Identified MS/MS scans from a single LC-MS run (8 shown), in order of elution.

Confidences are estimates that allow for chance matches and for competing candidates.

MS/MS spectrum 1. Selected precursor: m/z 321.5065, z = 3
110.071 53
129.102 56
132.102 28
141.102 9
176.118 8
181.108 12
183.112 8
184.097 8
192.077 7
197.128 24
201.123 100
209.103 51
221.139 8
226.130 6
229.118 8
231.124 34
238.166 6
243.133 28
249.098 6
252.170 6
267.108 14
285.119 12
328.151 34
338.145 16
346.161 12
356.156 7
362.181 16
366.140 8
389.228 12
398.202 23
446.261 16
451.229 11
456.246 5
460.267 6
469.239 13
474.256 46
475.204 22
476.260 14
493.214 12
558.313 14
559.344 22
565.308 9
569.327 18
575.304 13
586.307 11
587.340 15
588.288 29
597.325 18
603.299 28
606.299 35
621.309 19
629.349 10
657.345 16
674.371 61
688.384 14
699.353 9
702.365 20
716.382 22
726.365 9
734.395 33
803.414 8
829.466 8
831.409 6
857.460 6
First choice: DLKHAHEL
Assignment confidence: very high, 99%
Close rivals: none close
Source protein: Armadillo repeat-containing protein 8 (ARMC8, Q8IUR7)
Taxon: Homo sapiens
Peak annotations:
mz,ion
201.123,a_2
674.371,a_6
110.071,Imm-H
474.256,int KHAH
606.299,y_5
734.395,y_6
588.288,y_5-H2O
132.102,y_1
243.133,y_2-H2O
398.202,y_3
716.382,y_6-H2O
475.204,int HAHE
702.365,b_6
338.145,int AHE
476.260,b_4-H2O
469.239,y_4
346.161,int HAH
451.229,y_4-H2O
565.308,b_5
803.414,a_7
229.118,b_2
829.466,y_7-H2O
831.409,b_7

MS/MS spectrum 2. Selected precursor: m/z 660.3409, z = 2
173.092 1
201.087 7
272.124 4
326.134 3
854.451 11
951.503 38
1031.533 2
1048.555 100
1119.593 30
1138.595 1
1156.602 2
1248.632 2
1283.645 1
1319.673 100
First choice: AEAPPPQKRYY
Assignment confidence: very high, 99%
Close rivals: none close
Source protein: tRNA (guanine-N(7)-)-methyltransferase (METTL1, Q9UBP6)
Taxon: Homo sapiens
Peak annotations:
mz,ion
1048.555,y_8
1319.673,precursor
951.503,y_7
1119.593,y_9
854.451,y_6
201.087,b_2
272.124,b_3
1248.632,y_10
1031.533,y_8-NH3
173.092,a_2
1138.595,b_10

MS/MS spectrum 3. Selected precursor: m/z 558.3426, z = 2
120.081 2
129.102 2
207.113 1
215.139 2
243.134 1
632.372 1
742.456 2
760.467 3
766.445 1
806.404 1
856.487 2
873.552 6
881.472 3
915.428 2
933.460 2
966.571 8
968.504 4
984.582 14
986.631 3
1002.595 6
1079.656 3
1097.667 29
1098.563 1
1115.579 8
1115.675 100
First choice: ELLKRSEKL
Assignment confidence: very high, 99%
Close rivals: none close
Source protein: Claspin (CLSPN, Q9HAW4)
Taxon: Homo sapiens
Peak annotations:
mz,ion
1115.675,precursor
984.582,b_8
966.571,b_8-H2O
873.552,y_7
760.467,y_6
986.631,y_8
856.487,b_7
215.139,a_2
742.456,y_6-H2O
243.134,b_2
632.372,y_5
Likely also present: FSDSKIQKY/2 at m/z 558.29, with y_6 766.445, b_7 806.404, y_7 881.472, y_8 968.504

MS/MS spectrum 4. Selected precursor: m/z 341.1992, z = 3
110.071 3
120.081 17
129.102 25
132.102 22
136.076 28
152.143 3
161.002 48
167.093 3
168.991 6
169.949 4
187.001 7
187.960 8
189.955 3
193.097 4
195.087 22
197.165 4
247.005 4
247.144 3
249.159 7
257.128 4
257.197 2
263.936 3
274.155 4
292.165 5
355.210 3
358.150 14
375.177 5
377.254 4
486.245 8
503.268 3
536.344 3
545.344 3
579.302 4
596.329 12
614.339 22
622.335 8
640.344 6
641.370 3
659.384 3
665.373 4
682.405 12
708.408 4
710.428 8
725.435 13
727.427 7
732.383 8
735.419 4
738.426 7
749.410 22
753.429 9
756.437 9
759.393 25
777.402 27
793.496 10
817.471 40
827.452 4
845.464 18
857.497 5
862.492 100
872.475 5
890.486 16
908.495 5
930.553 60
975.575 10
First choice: HGYKKYLL
Assignment confidence: very high, 99%
Close rivals: none close
Source protein: Twinfilin-1 (TWF1, Q12792)
Taxon: Homo sapiens
Peak annotations:
mz,ion
862.492,a_7
136.076,Imm-Y
777.402,b_6
759.393,b_6-H2O
749.410,a_6
195.087,b_2
614.339,b_5
132.102,y_1
890.486,b_7
358.150,b_3
596.329,b_5-H2O
486.245,b_4
872.475,b_7-H2O
167.093,a_2
110.071,Imm-H
536.344,y_4

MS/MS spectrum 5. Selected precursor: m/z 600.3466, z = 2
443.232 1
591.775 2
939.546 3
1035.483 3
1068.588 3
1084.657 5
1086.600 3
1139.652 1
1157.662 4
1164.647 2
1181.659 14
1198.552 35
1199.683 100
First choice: DLLRREREL
Assignment confidence: high, 90%
Close rivals: none close
Source protein: ATP-binding cassette sub-family F member 3 (ABCF3, Q9NUQ8)
Taxon: Homo sapiens
Peak annotations:
mz,ion
1199.683,precursor
1084.657,y_8
939.546,b_7
1068.588,b_8

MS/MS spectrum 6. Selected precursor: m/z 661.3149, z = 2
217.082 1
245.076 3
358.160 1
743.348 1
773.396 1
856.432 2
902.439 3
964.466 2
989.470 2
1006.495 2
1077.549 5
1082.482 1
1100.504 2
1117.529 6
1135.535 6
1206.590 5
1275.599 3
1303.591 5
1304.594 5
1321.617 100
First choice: DELMRKESQW
Assignment confidence: very high, 99%
Close rivals: none close
Source protein: Centrosome-associated protein CEP250 (CEP250, Q9BV73)
Taxon: Homo sapiens
Peak annotations:
mz,ion
1321.617,precursor
1117.529,b_9
1077.549,y_8
1206.590,y_9
902.439,b_7
245.076,b_2
1100.504,b_9-NH3
964.466,y_7
989.470,b_8
217.082,a_2
773.396,b_6
358.160,b_3

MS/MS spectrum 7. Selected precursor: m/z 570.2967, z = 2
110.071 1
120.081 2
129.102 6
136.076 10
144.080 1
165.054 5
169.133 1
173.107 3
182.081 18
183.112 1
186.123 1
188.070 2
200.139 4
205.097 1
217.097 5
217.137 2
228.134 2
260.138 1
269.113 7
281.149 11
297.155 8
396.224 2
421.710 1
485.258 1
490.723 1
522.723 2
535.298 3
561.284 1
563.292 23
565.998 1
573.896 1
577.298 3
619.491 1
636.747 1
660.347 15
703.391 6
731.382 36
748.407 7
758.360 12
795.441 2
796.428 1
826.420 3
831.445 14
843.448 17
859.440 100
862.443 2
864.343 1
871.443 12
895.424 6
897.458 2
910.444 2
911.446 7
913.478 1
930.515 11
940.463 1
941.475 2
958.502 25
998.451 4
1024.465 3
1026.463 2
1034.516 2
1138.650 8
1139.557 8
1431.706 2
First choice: SRVGYPAQVY
Assignment confidence: very high, 99%
Close rivals: none close
Source protein: Signal-induced proliferation-associated 1-like protein 3 (SIPA1L3, O60292)
Taxon: Homo sapiens
Peak annotations:
mz,ion
859.440,b_8
731.382,b_7
958.502,b_9
563.292,b_5
182.081,y_1
660.347,b_6
831.445,a_8
930.515,a_9
281.149,y_2
136.076,Imm-Y
297.155,int PAQ
703.391,a_7
200.139,int QV-CO
535.298,a_5
577.298,y_5
941.475,b_9-NH3
228.134,int QV
396.224,int PAQV
421.710,b_8-NH3 2+
561.284,precursor-H2O 2+
Likely also present: LMERNNLSY/2 at m/z 570.28, with y_2 269.113, b_6 758.360, b_7 871.443, y_7 895.424, y_8 1026.463

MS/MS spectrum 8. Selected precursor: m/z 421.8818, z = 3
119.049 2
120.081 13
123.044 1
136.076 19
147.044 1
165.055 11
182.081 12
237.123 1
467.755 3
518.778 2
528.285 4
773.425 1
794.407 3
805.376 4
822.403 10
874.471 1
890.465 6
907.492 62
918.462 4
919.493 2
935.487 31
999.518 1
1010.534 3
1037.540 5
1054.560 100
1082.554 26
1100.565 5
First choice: YTMRRGGLFY
Assignment confidence: very high, 99%
Close rivals: none close
Source protein: Epithelial membrane protein 3 (EMP3, P54852)
Taxon: Homo sapiens
Peak annotations:
mz,ion
1054.560,a_9
907.492,a_8
935.487,b_8
1082.554,b_9
136.076,Imm-Y
120.081,Imm-F
182.081,y_1
822.403,b_7
1100.565,y_9
918.462,b_8-NH3
805.376,b_7-NH3
794.407,a_7
999.518,y_8
237.123,a_2

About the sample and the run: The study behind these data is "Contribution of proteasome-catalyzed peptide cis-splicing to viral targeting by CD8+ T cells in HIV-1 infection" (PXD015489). The sample derives from Homo sapiens. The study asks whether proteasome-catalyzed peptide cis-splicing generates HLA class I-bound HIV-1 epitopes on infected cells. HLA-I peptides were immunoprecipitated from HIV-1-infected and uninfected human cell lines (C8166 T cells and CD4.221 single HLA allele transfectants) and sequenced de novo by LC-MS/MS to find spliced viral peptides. Sample details: strain: C8166; material: T cell line cells; treatment: uninfected; extract: HLA class I-bound peptides (W6/32 immunoprecipitation). Enzyme field: none; sample not digested. Measured on Orbitrap Fusion Lumos.